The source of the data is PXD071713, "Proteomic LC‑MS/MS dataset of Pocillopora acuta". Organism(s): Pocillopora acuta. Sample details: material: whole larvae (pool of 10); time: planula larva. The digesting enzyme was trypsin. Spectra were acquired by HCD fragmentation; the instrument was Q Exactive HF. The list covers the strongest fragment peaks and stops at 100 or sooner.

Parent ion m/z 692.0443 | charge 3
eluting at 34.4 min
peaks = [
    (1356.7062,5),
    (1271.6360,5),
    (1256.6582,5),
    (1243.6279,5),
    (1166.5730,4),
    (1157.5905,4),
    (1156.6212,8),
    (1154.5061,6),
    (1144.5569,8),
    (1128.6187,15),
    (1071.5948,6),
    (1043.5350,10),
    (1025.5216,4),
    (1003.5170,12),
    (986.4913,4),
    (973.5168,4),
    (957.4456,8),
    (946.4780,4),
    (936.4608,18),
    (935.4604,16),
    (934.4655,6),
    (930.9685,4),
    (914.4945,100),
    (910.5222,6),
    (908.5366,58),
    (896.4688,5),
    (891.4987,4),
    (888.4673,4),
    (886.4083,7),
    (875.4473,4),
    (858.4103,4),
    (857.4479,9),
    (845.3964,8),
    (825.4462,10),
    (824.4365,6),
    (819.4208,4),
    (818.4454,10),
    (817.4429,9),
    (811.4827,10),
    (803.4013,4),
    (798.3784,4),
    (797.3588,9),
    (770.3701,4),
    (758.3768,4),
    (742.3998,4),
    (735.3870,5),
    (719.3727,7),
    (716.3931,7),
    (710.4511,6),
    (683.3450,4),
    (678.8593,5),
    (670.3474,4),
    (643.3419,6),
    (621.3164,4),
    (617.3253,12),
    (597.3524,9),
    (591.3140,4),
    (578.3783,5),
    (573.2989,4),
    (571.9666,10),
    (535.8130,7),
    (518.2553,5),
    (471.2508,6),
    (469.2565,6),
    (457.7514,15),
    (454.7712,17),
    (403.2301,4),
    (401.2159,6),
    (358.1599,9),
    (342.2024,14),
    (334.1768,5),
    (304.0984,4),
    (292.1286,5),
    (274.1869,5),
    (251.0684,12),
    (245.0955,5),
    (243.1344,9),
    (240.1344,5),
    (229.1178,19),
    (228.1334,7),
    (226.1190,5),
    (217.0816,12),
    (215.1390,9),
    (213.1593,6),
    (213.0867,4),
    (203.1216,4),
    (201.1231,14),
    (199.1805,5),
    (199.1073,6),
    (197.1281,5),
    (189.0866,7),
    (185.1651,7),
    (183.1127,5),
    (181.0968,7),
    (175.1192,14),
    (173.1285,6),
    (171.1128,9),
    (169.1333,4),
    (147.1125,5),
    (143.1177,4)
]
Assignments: {"y1 +R": 175.1192, "y3 +FF": 469.2565, "y4 +K": 597.3524, "y6 +TL": 811.4827, "y7 +P": 908.5366, "y7^2+": 454.7712, "y8 +Y": 1071.5948, "y9 +G": 1128.6187, "y12^2+ +QVQ": 742.3998, "b2 +LG": 171.1128, "b5 +EKY": 591.3140, "b6 +Q": 719.3727, "b7 +V": 818.4454, "b9 +QG": 1003.5170, "b10 +Y": 1166.5730, "b5-18": 573.2989, "b9-17": 986.4913, "a2": 143.1177}
Best candidate: LGEKYQVQGYPTLKFFR (99%)
Chemical formula: C99H148N24O25; Calculated monoisotopic mass: 2073.1047 Da; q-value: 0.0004